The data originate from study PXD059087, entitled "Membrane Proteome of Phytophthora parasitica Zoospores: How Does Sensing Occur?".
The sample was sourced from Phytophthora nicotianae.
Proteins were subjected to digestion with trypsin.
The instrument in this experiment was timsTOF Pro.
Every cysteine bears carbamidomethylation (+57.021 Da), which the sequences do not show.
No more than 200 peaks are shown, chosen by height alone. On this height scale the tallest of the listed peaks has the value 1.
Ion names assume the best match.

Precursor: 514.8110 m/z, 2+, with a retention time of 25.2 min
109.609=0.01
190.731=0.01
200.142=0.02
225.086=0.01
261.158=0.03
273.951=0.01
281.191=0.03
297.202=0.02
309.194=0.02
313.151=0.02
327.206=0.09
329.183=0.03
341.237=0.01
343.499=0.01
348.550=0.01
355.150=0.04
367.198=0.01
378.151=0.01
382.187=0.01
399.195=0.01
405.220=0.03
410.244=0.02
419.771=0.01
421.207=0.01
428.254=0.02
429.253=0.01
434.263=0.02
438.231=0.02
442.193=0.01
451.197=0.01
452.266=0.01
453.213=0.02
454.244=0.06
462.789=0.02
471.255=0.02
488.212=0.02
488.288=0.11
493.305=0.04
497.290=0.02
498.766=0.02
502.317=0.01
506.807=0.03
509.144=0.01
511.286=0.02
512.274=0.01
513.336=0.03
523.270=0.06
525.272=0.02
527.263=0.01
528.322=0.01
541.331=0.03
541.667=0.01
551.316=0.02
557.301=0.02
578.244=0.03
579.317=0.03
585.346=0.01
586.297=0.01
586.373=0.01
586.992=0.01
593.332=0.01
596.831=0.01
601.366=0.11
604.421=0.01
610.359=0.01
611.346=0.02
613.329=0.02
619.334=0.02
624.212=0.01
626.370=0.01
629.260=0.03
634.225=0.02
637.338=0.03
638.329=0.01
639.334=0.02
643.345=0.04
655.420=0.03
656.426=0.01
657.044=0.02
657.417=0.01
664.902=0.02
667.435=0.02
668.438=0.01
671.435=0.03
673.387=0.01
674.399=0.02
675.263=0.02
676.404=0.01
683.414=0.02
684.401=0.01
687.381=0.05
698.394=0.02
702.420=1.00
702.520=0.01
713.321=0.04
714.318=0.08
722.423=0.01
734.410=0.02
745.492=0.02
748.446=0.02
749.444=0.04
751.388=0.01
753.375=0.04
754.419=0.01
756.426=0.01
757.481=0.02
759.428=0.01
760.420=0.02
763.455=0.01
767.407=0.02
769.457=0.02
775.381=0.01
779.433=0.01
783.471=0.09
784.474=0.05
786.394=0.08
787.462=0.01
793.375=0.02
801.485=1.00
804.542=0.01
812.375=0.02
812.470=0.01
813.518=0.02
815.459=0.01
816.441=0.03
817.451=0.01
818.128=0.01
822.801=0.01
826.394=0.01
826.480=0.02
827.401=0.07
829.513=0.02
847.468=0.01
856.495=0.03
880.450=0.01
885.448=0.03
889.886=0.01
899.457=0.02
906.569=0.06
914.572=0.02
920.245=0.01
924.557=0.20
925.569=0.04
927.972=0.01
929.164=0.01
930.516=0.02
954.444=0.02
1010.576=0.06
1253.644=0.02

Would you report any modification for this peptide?
Negative.

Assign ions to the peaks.
200.142: a2
261.158: y2
309.194: b3-H2O
327.206: b3
329.183: int. TLN
410.244: b4-H2O
428.254: b4
429.253: b4 M+1
471.255: y4-NH3
488.288: y4
541.331: b5
601.366: y5
684.401: y6-H2O
702.420: y6
783.471: y7-H2O
784.474: y7-H2O M+1
801.485: y7
914.572: y8

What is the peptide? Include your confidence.
NLVTLNLNK (confidence 99%)

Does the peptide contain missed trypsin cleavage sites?
No site was missed.

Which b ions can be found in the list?
b3, b4 and b5.